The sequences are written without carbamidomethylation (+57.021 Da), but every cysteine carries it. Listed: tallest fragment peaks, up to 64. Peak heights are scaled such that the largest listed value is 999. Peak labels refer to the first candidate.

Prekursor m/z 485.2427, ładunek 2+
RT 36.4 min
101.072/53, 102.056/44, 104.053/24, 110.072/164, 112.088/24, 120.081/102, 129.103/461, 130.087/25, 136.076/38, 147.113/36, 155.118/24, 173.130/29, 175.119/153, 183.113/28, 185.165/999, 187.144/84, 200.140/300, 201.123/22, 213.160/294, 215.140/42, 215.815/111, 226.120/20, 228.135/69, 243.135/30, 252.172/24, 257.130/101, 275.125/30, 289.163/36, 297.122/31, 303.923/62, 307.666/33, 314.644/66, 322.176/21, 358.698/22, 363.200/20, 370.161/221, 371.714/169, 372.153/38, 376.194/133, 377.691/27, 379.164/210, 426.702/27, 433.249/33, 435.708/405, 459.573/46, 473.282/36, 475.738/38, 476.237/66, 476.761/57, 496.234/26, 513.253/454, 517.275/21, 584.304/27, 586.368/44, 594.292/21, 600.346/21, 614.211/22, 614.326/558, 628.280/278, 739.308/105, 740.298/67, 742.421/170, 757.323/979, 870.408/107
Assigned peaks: y1 = 175.119, y2 = 289.163, y3 = 376.194, y4 = 513.253, y4²⁺ = 257.130, y5 = 628.280, y5²⁺ = 314.644, y6 = 757.323, y6²⁺ = 379.164, y7 = 870.408, y7²⁺ = 435.708, b2 = 213.160, b5 = 594.292, y6-H2O = 739.308, y6-NH3 = 740.298, y6-H2O²⁺ = 370.161, y7-H2O²⁺ = 426.702, a2 = 185.165, precursor-H2O²⁺ = 476.237, internal IE-CO = 215.140, internal IE = 243.135, imm(E) = 102.056, imm(H) = 110.072, imm(R-NH3) = 112.088
Candidate peptides:
1) VIEDHSNR [0.99]
PTMs: none
Chemical formula: C39H64N14O15
Calculated mass: 968.4676 Da
Mass error: +3.4 ppm
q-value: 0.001
Protein: Endoplasmin (Hsp90b1, P08113)
Neutral mass: 968.471 Da
Peptide ends: one end was not made by the enzyme
Residues whose order the peaks leave open: none

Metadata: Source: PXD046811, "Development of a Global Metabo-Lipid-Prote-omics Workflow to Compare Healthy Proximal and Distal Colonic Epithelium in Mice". Sample origin: Mus musculus. Sample conditions: genotype: wild type; health: healthy. The proteins had been digested by trypsin. Note that the data were acquired on Q Exactive HF-X with HCD fragmentation.